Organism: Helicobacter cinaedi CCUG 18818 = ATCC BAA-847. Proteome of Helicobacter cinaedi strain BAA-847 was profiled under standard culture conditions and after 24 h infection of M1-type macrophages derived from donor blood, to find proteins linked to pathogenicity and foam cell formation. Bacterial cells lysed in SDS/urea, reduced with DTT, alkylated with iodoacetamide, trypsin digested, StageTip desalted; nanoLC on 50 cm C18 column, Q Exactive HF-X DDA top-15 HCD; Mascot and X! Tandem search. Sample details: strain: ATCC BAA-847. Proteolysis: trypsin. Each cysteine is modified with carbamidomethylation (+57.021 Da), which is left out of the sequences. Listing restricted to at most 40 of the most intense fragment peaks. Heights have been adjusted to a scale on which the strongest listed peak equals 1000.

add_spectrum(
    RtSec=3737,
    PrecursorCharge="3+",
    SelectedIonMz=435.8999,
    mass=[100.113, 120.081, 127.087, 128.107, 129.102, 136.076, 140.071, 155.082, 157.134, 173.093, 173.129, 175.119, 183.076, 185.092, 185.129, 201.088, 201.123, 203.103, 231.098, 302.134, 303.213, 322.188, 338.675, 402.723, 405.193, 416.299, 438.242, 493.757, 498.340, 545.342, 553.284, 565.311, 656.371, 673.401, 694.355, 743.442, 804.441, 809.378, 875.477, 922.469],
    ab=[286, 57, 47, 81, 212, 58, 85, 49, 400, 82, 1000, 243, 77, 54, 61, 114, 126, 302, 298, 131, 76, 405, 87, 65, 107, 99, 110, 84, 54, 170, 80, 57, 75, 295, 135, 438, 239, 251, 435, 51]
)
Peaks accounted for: {"y1+ +R": 175.119, "y2+ +K": 303.213, "y3+ +L": 416.299, "y4+ +E": 545.342, "y5+ +Q": 673.401, "y6+ +M": 804.441, "y6++": 402.723, "y7+ +A": 875.477, "y7++": 438.242, "y9++ +TE": 553.284, "b2+ +SI": 201.123, "y5-NH3+": 656.371, "y8-H2O++": 493.757, "a2+": 173.129, "int(EA-CO)": 173.093, "int(EA-H2O)": 183.076, "int(EA)": 201.088, "int(TE-CO)": 203.103, "int(TE)": 231.098, "int(TEA)": 302.134}
Best candidate: SITEAMQELKR, 99%
Modified residues: none; Formula: C54H96N16O19S; Calculated monoisotopic mass: 1304.6758 Da; Mass error: +1.6 ppm; Matched intensity: 58%; Backbone bonds with an ion: 8 of 10; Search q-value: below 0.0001; Source protein: Tyrosine--tRNA ligase (tyrS, A0AAI8MLB8); Precursor neutral mass: 1304.678 Da